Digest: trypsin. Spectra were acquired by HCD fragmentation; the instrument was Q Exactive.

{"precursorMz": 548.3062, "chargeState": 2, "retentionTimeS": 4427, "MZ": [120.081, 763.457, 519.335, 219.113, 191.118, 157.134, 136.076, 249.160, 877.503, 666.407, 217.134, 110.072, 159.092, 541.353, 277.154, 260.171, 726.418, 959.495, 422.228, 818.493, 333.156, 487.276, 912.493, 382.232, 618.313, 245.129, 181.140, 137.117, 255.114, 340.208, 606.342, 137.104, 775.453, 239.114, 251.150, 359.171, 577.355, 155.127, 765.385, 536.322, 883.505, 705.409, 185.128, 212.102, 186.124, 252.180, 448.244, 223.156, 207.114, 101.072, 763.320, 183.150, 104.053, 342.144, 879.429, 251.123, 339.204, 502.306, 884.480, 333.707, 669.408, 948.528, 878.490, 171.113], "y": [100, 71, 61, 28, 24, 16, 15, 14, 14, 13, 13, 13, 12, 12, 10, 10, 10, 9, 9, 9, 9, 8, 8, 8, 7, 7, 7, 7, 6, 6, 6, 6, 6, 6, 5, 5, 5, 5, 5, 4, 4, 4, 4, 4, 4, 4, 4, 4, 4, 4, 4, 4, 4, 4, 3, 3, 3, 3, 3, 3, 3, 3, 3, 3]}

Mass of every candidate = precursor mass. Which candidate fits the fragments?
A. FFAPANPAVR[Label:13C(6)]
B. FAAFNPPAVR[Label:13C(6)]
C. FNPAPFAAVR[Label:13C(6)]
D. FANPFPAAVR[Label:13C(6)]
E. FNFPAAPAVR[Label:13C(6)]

It is D, FANPFPAAVR[Label:13C(6)]. Matching the b and y ions to the spectrum gives 2 for A, 4 for B, 5 for C, 10 for D and 4 for E.

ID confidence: almost certain
Identified fragments:
ion	m/z
immonium F	120.081
internal AV	171.113
y1+	181.140
a2+	191.118
internal NP	212.102
internal PF-CO	217.134
b2+	219.113
internal PF	245.129
y5++	260.171
b3+	333.156
y6++	333.707
internal PAAV	339.204
internal NPF	359.171
y7++	382.232
y5-NH3+	502.306
y5+	519.335
y6+	666.407
y7+	763.457
y8+	877.503